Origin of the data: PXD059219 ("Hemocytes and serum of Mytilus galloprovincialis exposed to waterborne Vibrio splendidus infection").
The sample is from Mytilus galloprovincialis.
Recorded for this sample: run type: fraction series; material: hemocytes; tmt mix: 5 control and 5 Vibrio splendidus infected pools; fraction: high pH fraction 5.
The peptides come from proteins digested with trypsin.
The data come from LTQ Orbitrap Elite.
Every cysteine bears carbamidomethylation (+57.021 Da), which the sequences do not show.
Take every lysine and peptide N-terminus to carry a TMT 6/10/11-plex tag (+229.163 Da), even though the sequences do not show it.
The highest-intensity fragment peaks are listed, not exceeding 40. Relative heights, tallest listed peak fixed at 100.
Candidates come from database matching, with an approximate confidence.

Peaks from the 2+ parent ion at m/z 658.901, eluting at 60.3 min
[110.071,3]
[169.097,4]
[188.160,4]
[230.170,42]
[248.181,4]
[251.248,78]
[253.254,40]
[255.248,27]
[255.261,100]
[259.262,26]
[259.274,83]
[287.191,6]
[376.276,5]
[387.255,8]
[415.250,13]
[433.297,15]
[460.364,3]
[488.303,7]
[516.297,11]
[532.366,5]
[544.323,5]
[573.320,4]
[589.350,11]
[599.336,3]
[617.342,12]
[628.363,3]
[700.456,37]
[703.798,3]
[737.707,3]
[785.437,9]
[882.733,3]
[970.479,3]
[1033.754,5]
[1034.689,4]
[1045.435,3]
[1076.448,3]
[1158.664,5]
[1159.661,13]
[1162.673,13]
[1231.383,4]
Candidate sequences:
  GQTTPAVGK (prob. 99%)
Mods: only the fixed ones
Formula: C52[13C]8H103N13[15N]2O17
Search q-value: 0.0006
Protein: Translation initiation factor 4E (MGAL_10B077300, A0A8B6BYL3)
Residues: 80-88
Protein's organism: Mytilus galloprovincialis
Stretches of unproven order: P5-A6
Matched peaks: cleaved tag 230.170 | y5+ 700.456 | y2+ 433.297 | b2+ 415.250 | b4+ 617.342 | b3+ 516.297 | a4+ 589.350 | b6+ 785.437 | a2+ 387.255 | a3+ 488.303 | b1+ 287.191 | y1+ 376.276 | y3+ 532.366 | b4-H2O+ 599.336